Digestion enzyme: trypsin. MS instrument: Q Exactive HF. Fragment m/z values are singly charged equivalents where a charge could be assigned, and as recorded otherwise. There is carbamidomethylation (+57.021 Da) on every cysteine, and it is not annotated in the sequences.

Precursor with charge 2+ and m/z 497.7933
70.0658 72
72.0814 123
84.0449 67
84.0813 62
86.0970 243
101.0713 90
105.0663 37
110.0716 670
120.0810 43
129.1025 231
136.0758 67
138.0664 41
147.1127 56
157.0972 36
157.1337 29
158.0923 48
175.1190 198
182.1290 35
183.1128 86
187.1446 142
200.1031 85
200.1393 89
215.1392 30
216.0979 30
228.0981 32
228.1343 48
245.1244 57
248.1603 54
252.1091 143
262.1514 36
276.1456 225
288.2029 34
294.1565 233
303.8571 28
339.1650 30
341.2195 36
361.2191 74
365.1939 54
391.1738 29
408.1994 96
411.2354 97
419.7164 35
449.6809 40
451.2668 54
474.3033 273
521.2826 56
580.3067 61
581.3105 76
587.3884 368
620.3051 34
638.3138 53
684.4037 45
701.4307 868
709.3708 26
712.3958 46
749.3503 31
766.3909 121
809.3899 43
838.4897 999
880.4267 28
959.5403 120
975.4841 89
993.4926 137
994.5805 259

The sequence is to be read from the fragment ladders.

The precursor ion at m/z 497.7933 carries charge 2+, so its neutral mass is 993.572 Da.

y ladder, starting at 19.018 for water plus a proton, read from the C-terminus:
y1 175.1190: +156.1012 = R
y2 262.1514: +87.0324 = S
y3 361.2191: +99.0677 = V
y4 474.3033: +113.0842 = L/I
y5 587.3884: +113.0851 = L/I
y6 701.4307: +114.0423 = N
y7 838.4897: +137.0590 = H
What remains between the final y ion and the whole peptide (MH+)? 156.09 = a gap that could be R, or G + V

The b-ion series, read from the N-terminus, with a start of 1.007 (one proton):
b(n) 157.0972: +156.0899 = a gap that could be R, or G + V
b(n) 294.1565: +137.0593 = H
b(n) 408.1994: +114.0429 = N
b(n) 521.2826: +113.0832 = L/I

The steps fix <156.0899>HNLLVSR, where a mass stands for residues that they leave open. Leu and Ile weigh the same, so both are written L.

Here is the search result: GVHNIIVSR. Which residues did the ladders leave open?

The gap of 156.0899 is GV, calculated 156.090.
Total: 993.572 Da calculated, 993.572 Da from the precursor.

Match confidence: near certain
Fragment annotation:
y1 175.1190
y2 262.1514
y3 361.2191
y4 474.3033
y5 587.3884
y6 701.4307
y7 838.4897
b2 157.0972
b3 294.1565
b4 408.1994
b5 521.2826
y1-NH3 158.0923
y2-NH3 245.1244
y6-NH3 684.4037
y7-NH3(2+) 411.2354
b3-H2O 276.1456
b4-NH3 391.1738
a2 129.1025
precursor 994.5805
int. NI-CO 200.1393
int. NI 228.1343
int. HN 252.1091
int. NII 341.2195
int. HNI 365.1939
imm(V) 72.0814
imm(L/I) 86.0970
imm(H) 110.0716